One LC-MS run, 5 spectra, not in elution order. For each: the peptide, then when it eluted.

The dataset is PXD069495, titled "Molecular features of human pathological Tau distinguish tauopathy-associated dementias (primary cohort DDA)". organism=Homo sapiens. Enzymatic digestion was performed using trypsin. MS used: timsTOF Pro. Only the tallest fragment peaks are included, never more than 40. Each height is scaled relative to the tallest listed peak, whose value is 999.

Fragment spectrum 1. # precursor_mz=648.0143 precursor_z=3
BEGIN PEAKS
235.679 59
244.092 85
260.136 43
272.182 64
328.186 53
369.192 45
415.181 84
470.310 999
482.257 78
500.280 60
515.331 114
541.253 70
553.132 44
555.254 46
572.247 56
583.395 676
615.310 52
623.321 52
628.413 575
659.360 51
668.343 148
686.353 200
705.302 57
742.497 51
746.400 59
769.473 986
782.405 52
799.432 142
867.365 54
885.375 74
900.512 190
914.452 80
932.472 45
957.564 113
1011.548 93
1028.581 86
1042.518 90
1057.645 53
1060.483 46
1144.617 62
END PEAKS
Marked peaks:
244.092	int DQ
260.136	a2
328.186	int VLD
369.192	b3-H2O
415.181	int DAID
470.310	y4
500.280	b4
583.395	y5
615.310	b5
668.343	b6-H2O
686.353	b6
769.473	y6
799.432	b7
900.512	y7
914.452	b8
1011.548	y8-NH3
1028.581	y8
1042.518	b9
Possible peptides:
1. WTVLDAIDQMWLPVVR (99%)
tR = 104.3 min

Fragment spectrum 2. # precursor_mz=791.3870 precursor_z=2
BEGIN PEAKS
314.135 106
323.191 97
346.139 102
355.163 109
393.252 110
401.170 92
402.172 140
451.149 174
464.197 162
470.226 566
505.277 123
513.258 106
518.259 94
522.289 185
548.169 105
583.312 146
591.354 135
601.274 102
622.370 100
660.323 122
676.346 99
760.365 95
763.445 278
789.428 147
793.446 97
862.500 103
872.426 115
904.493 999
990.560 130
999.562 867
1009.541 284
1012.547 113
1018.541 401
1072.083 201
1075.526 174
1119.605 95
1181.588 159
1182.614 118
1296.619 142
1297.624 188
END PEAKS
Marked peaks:
393.252	y3
401.170	b4
522.289	y4
789.428	y6-H2O
904.493	y7
1018.541	y8
1181.588	y9
1296.619	y10
1297.624	y10 iso1
Possible peptides:
1. DGIDYNPWVEFVK (99%)
tR = 91.8 min

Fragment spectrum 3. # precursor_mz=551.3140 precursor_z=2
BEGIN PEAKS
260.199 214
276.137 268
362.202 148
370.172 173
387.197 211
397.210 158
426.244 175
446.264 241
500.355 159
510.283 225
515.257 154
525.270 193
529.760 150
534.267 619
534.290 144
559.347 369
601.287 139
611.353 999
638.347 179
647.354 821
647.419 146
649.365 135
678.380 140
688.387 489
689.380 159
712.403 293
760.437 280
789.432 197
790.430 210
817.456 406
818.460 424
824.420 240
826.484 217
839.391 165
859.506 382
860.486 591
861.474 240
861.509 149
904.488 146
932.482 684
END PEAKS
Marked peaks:
260.199	y2
397.210	b4-NH3
446.264	y4
525.270	b5-H2O
559.347	y5
638.347	b6-H2O
688.387	y6
789.432	y7
824.420	b8-H2O
860.486	y8
Possible peptides:
1. QLATEIADIK (99%)
tR = 55.9 min

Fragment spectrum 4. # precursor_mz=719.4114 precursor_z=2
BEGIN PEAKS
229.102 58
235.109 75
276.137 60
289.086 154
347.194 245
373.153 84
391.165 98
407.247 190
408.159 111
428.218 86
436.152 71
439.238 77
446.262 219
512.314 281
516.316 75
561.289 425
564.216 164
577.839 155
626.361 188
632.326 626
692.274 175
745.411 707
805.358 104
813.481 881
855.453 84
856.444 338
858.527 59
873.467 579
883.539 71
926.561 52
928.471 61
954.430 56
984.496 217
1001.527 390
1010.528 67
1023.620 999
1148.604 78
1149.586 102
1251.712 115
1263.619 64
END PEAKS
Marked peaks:
407.247	y7 2+
439.238	int PMPL
512.314	y9 2+
516.316	y4
577.839	y10 2+
626.361	y11 2+
813.481	y7
926.561	y8
1023.620	y9
1251.712	y11
Possible peptides:
1. SVPMPLPTVLLDR (99%)
tR = 89.4 min

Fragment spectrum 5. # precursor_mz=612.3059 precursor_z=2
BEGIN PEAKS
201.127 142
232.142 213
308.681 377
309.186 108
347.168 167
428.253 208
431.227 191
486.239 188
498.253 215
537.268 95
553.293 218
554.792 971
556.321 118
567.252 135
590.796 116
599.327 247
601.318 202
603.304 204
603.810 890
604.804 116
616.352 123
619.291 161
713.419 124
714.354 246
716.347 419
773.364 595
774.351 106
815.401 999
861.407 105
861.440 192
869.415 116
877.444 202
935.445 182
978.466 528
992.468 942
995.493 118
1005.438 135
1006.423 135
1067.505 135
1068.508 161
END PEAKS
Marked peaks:
232.142	y2
308.681	y5 2+
347.168	y3
486.239	y4-NH3
498.253	y8 2+
554.792	y9 2+
599.327	y5-NH3
603.304	precursor-H2O 2+
616.352	y5
714.354	y6-NH3
815.401	y7-NH3
877.444	b7
978.466	y8-NH3
992.468	b8
995.493	y8
Possible peptides:
1. DLYTDLRDGR (99%)
tR = 47.6 min